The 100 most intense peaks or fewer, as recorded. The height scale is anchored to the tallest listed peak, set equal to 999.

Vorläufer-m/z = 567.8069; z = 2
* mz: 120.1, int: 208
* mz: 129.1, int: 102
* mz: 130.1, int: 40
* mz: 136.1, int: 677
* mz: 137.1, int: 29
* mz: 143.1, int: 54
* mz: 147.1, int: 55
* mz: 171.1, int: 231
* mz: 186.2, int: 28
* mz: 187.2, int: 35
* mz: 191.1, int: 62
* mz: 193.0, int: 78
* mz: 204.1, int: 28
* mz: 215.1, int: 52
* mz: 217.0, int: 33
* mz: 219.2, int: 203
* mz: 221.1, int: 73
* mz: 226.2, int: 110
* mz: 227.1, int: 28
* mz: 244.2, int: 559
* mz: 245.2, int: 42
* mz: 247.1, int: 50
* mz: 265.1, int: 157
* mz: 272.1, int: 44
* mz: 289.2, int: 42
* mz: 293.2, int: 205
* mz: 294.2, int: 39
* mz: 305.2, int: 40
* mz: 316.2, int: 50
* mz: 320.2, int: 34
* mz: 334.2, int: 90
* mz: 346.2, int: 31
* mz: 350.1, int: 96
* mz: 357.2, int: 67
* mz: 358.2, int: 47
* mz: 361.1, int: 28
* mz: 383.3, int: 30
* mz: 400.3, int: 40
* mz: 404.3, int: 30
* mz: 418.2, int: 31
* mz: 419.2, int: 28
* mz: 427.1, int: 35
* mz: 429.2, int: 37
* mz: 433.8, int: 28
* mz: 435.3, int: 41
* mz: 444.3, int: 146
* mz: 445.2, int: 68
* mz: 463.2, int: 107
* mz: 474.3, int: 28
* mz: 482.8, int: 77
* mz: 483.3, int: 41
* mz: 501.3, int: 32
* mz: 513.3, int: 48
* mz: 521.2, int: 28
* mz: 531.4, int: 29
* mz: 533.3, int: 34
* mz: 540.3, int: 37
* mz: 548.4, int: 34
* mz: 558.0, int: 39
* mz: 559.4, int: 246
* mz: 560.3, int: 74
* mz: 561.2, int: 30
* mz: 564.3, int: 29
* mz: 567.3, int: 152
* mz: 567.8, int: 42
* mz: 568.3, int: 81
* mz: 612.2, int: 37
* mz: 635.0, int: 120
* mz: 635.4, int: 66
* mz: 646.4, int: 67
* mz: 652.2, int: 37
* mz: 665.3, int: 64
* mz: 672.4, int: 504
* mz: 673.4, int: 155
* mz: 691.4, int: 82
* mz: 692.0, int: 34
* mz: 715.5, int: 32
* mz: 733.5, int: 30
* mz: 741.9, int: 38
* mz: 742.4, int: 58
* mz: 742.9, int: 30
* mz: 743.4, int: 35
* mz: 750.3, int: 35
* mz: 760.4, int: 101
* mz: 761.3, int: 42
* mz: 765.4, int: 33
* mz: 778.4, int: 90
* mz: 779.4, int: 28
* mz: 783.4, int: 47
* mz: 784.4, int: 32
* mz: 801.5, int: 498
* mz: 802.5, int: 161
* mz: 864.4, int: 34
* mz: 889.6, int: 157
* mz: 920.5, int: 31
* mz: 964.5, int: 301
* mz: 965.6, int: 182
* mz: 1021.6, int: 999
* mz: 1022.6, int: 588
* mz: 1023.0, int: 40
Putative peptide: IGYEIDSLPK - 0.99
Molecular formula: C52H83N11O17
Error: +2.1 ppm
Cleavages seen: 9 of 9
Observed mass: 1133.599 Da
Residues whose order the peaks leave open: none
Annotation: 129.1 = y1-H2O, 136.1 = immonium Y, 143.1 = a2, 147.1 = y1, 171.1 = b2, 226.2 = y2-H2O, 244.2 = y2, 316.2 = b3-H2O, 334.2 = b3, 357.2 = y3, 435.3 = a4, 444.3 = y4, 463.2 = b4, 548.4 = a5, 559.4 = y5, 560.3 = y5 isotope, 672.4 = y6, 691.4 = b6, 760.4 = b7-H2O, 761.3 = b7-H2O isotope, 778.4 = b7, 779.4 = b7 isotope, 801.5 = y7, 802.5 = y7 isotope, 964.5 = y8, 965.6 = y8 isotope, 1021.6 = y9, 1022.6 = y9 isotope

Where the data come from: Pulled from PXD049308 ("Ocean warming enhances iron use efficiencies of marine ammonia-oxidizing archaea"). The sample analysed here came from Nitrosopumilus maritimus SCM1. Sample conditions: strain: SCM1; material: whole cells; medium: trace metal clean medium with 1 mM ammonia. Proteins were subjected to digestion with trypsin. Source instrument: Orbitrap Fusion. Low-resolution MS/MS; allow 0.5 m/z on fragment masses.